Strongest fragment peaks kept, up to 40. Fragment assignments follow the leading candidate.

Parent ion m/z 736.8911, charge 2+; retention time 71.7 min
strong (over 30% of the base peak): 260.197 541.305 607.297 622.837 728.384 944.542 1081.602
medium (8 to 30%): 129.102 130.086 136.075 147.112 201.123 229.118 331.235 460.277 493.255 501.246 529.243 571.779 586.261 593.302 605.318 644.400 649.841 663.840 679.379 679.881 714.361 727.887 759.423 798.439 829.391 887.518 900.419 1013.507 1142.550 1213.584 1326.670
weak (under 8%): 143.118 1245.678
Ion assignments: 147.112 is y(1) +K, 260.197 is y(2) +L, 331.235 is y(3) +A, 460.277 is y(4) +E, 644.400 is y(6) +AL, 759.423 is y(7) +D, 887.518 is y(8) +K, 944.542 is y(9) +G, 1081.602 is y(10) +H, 541.305 is y(10)++, 622.837 is y(11)++ +Y, 679.379 is y(12)++ +L, 229.118 is b(2) +DL, 529.243 is b(4) +YH, 586.261 is b(5) +G, 714.361 is b(6) +K, 829.391 is b(7) +D, 900.419 is b(8) +A, 1013.507 is b(9) +L, 1142.550 is b(10) +E, 571.779 is b(10)++, 1213.584 is b(11) +A, 607.297 is b(11)++, 1326.670 is b(12) +L, 663.840 is b(12)++, 129.102 is y(1)-H2O, 130.086 is y(1)-NH3, 201.123 is a(2), 501.246 is a(4), 727.887 is precursor-H2O++, 728.384 is precursor-NH3++, 136.075 is imm Y, 679.881 is y(12)++ isotope
Rank 1: DLYHGKDALEALK, 0.50 or DLYHGKDAIEALK, 0.50
The I/L forms fit the peaks equally well.

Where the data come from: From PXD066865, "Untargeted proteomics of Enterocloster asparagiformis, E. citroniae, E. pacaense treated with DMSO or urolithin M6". Sample details: material: cell lysate; treatment: vehicle (DMSO); time: 4 h. Proteolysis: trypsin. Measurements were performed with Orbitrap Fusion as the instrument.